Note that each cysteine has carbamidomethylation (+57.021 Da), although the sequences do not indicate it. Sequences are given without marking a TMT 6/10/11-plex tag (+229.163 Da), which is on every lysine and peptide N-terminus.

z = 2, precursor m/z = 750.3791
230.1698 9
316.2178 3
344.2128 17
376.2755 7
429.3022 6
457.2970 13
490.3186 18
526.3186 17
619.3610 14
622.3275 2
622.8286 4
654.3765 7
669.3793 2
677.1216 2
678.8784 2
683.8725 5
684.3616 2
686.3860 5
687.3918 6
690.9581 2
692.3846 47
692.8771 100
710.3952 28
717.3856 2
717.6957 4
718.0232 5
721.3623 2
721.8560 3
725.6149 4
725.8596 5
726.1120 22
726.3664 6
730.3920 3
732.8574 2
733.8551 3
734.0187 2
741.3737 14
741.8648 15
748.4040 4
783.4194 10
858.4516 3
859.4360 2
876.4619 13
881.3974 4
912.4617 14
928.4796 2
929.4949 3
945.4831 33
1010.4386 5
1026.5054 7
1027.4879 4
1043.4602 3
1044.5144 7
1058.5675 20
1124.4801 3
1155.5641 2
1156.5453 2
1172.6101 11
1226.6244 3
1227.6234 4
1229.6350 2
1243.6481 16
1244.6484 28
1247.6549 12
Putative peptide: NLS[Phospho]QEENK
Estimated confidence: very high
Theoretical neutral mass: 1498.7434 Da; Precursor mass error: +0.1 ppm; Cleavages seen: 7 of 7; Source protein: Major facilitator superfamily domain-containing protein, putative (PF3D7_1203400, Q8I611); Residues: 738-745; Species: Plasmodium falciparum
Ions assigned:
230.17 → cleaved tag
316.22 → a1
344.21 → b1
376.28 → y1
429.30 → a2
457.30 → b2
490.32 → y2
526.32 → b3-H3PO4
619.36 → y3
654.38 → b4-H3PO4
730.39 → y4-H2O
741.37 → parent-H2O^2
741.86 → parent-NH3^2
748.40 → y4
783.42 → b5-H3PO4
858.45 → y5-H2O
859.44 → y5-NH3
876.46 → y5
881.40 → b5
912.46 → b6-H3PO4
945.48 → y6-H3PO4
1010.44 → b6
1026.51 → b7-H3PO4
1043.46 → y6
1058.57 → y7-H3PO4
1124.48 → b7
1156.55 → y7

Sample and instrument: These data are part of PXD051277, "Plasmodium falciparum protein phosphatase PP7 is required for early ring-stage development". In terms of species, the sample is from Plasmodium falciparum 3D7. Enzyme used for proteolysis: trypsin. Spectra were acquired by CID fragmentation; the instrument was Orbitrap Eclipse.